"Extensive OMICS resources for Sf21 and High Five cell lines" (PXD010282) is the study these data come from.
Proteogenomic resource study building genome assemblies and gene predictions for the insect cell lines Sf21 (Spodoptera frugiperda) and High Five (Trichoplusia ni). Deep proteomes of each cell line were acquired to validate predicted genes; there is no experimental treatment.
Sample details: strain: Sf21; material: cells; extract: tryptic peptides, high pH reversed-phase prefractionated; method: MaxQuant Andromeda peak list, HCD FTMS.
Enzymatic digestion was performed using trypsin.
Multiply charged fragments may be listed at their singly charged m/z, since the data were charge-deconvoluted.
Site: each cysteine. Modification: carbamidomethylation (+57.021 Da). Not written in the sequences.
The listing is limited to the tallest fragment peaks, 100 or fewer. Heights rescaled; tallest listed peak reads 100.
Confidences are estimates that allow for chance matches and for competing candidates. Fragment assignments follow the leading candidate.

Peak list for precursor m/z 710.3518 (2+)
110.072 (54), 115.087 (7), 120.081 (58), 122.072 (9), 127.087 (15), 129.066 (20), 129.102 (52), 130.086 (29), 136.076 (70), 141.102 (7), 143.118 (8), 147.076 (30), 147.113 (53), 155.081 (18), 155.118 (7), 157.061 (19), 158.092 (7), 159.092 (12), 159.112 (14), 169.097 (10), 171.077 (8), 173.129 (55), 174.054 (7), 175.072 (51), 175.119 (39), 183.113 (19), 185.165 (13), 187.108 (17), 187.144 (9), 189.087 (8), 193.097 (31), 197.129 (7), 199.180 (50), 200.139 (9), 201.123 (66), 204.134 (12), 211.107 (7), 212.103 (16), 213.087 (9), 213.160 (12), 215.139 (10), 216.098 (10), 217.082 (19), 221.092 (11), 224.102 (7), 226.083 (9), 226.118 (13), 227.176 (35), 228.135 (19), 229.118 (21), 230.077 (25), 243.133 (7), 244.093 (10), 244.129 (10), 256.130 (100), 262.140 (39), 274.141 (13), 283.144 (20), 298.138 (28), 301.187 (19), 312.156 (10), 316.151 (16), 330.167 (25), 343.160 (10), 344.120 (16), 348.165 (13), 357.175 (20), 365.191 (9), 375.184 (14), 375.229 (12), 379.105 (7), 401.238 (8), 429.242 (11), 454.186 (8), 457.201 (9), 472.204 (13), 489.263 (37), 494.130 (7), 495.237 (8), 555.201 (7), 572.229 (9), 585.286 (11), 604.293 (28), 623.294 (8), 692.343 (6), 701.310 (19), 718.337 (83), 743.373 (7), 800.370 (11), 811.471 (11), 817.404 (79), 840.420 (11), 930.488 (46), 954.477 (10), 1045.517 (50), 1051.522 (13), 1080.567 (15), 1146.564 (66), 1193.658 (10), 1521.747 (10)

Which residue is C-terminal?
K (lysine).

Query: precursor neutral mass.
The calculation (m/z − 1.00728) × 2 returns 1418.689 Da.

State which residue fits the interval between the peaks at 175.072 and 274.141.
Gap 99.069: valine (V), residue mass 99.068.

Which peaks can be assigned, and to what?
256.130 = b3-H2O; 718.337 = y6; 817.404 = y7; 1146.564 = y10; 147.113 = y1; 129.102 = y1-H2O; 175.072 = b2; 1045.517 = y9; 930.488 = y8; 262.140 = y2; 489.263 = y4; 147.076 = a2; 130.086 = y1-NH3; 604.293 = y5; 298.138 = VTD-H2O internal; 330.167 = TDL internal; 357.175 = b4-H2O; 157.061 = b2-H2O; 701.310 = y6-NH3; 316.151 = VTD internal; 344.120 = NDN internal; 375.184 = b4; 274.141 = b3; 472.204 = b5-H2O; 585.286 = b6-H2O; 244.129 = y2-H2O; 312.156 = TDL-H2O internal; 343.160 = DNL internal; 457.201 = NDNL internal

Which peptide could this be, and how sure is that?
SSVTDLVNDNLDK (99%)